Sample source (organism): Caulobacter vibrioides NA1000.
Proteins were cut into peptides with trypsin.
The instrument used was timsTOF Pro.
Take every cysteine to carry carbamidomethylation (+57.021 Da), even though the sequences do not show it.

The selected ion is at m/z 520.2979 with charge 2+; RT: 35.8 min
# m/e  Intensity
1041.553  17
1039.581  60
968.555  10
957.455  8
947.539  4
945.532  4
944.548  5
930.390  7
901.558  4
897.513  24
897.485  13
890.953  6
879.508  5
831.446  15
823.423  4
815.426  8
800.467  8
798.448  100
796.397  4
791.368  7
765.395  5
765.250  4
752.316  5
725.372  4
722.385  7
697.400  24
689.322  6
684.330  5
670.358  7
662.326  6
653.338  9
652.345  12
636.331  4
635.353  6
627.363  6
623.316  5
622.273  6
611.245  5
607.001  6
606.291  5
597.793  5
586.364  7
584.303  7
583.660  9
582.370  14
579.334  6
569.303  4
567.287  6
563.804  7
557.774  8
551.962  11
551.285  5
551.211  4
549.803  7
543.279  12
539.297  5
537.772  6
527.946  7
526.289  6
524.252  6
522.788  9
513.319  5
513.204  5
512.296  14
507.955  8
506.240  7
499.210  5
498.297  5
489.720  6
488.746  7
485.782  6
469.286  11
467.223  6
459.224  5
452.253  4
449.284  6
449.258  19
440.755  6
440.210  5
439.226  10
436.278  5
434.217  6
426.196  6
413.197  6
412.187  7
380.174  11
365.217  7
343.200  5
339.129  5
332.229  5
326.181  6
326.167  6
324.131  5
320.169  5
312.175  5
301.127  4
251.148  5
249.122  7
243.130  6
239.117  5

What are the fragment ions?
y3 +GKK at 332.229, y4 +H at 469.286, y5 +L at 582.370, y6 +D at 697.400, y7 +T at 798.448, y8 +V at 897.513, y8++ at 449.258, y9 +A at 968.555, b4 at 343.200, b8 at 765.395, y4-NH3 at 452.253, y8-H2O at 879.508, y8-NH3++ at 440.755, b5-H2O at 440.210, TDLH internal at 467.223

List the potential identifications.
AAVTDLHGKK, 99%

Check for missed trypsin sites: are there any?
Yes: after K9 (1 in all).

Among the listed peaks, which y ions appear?
y3, y4, y5, y6, y7, y8 and y9.